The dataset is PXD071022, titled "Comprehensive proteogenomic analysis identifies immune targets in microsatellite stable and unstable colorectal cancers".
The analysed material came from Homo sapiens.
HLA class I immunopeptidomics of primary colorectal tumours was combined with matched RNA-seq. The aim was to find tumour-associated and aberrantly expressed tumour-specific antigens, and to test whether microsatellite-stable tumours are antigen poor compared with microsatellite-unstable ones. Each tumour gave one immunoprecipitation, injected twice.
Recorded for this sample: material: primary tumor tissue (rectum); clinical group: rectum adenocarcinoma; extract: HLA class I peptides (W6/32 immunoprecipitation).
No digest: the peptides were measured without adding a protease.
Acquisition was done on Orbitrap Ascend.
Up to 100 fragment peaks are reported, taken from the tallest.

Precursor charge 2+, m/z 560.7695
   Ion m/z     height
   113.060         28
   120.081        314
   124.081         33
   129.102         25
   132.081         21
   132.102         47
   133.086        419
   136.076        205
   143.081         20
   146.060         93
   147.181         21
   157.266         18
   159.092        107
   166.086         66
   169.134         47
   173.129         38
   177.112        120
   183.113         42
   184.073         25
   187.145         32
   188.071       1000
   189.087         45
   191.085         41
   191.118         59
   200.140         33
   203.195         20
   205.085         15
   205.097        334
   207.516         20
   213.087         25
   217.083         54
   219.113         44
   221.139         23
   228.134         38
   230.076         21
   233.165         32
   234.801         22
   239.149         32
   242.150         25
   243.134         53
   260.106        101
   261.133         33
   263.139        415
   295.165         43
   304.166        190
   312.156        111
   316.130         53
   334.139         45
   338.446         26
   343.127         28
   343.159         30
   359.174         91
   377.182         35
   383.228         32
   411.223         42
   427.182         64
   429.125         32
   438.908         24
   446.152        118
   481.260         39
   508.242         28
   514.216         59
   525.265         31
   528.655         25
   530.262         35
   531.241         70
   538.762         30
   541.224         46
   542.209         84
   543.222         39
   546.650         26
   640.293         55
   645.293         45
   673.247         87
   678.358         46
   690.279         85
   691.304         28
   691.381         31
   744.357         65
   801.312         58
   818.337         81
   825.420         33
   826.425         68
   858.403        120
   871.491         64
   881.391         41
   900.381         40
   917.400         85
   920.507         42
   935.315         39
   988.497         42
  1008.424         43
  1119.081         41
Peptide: FADPVDVNPF
Reliability: confident, 99%
Other candidates: none close
Theoretical neutral mass: 1119.5237 Da; Precursor mass error: +0.7 ppm; Bond coverage: 7 of 9; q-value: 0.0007; Order not shown by the fragments: F1-A2, P4-V5
Identified fragments:
  166.086 y1+ +F
  263.139 y2+ +P
  377.182 y3+ +N
  219.113 b2+ +FA
  334.139 b3+ +D
  530.262 b5+ +PV
  645.293 b6+ +D
  744.357 b7+ +V
  858.403 b8+ +N
  359.174 y3-H2O+
  316.130 b3-H2O+
  191.118 a2+
  120.081 F immonium
Apparently also in the isolation window: SEDNIMQVW, charge 2, m/z 561.25; its peaks: y1+ 205.097, b2+ 217.083, y2+ 304.166, b4+ 446.152, b6+ 690.279, b7+ 818.337, b8+ 917.400